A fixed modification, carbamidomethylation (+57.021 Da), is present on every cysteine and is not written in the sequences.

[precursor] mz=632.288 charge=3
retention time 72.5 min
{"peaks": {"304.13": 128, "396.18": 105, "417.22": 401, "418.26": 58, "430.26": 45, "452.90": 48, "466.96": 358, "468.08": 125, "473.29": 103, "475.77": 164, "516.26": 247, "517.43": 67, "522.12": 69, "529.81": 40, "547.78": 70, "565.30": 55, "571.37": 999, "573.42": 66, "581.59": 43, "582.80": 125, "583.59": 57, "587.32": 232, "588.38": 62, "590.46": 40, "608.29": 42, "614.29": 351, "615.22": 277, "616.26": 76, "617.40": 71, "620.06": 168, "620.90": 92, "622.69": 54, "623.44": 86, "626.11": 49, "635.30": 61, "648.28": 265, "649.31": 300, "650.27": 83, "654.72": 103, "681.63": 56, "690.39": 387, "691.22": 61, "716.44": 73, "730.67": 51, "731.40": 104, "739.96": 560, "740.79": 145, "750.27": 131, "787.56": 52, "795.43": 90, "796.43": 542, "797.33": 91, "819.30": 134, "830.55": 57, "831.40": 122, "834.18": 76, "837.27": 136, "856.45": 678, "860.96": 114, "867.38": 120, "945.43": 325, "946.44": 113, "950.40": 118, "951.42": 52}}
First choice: M(ox)CDVLDSINDEAVIER
Probability: 0.99
Modifications: oxidation on M1; Monoisotopic mass: 1893.8448 Da; Share of listed intensity explained: 49%; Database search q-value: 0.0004; From protein: Serine hydroxymethyltransferase (glyA, Q8XA55); Protein positions: 386-401; Organism: Escherichia coli; Measured neutral mass: 1893.842 Da; Order not fixed by the main ion series: M1-V4
Interpreted peaks:
mz,ion
304.13,y2
417.22,y3
418.26,y3 13C
466.96,b8-18^2
473.29,y8^2
475.77,b8^2
516.26,y4
517.43,y4 13C
522.12,b4
529.81,y9^2
573.42,y10^2
587.32,y5
588.38,y5 13C
635.30,b5
654.72,b11^2
690.39,b12^2
716.44,y6
739.96,b13^2
750.27,b6
796.43,b14^2
819.30,b7-18
831.40,y7
837.27,b7
860.96,b15^2
945.43,y8
946.44,y8 13C
950.40,b8
951.42,b8 13C

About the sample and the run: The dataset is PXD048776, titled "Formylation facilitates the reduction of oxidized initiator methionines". Sample origin: Escherichia coli. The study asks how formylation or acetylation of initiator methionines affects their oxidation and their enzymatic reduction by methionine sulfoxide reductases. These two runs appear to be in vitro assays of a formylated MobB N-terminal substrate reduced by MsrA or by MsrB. The sample: method: C18 nanoLC, Orbitrap Fusion Lumos, positive mode, DDA CID. Proteins were digested with trypsin. The fragments were produced by CID. Fragment m/z values are accurate only to about 0.5.